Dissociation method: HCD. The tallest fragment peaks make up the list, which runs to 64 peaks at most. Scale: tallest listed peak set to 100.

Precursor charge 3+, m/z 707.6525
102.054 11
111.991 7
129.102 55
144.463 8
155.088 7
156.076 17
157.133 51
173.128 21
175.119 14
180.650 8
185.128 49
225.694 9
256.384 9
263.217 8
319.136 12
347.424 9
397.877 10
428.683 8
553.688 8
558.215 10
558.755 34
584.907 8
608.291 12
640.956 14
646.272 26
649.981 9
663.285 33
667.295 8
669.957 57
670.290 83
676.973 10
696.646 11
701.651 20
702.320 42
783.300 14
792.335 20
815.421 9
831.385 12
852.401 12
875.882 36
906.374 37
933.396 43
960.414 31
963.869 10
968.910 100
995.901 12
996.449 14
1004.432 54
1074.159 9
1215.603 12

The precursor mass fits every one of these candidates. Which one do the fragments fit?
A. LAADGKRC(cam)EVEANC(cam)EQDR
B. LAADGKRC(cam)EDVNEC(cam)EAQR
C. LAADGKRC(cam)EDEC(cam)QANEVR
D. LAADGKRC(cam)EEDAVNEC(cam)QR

Final answer: B, LAADGKRC(cam)EDVNEC(cam)EAQR. Counting the matched b and y ions gives 6 for A, 11 for B, 7 for C and 6 for D.

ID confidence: 99%
Fragment matches: 102.05 is imm E; 157.13 is a2; 175.12 is y1; 185.13 is b2; 558.76 is b10++; 608.29 is b11++; 663.29 is y5; 669.96 is y17+++; 670.29 is y17+++ iso1; 701.65 is prec-H2O+++; 792.34 is y6; 875.88 is y14++; 906.37 is y7; 933.40 is y15++; 968.91 is y16++; 1004.43 is y17++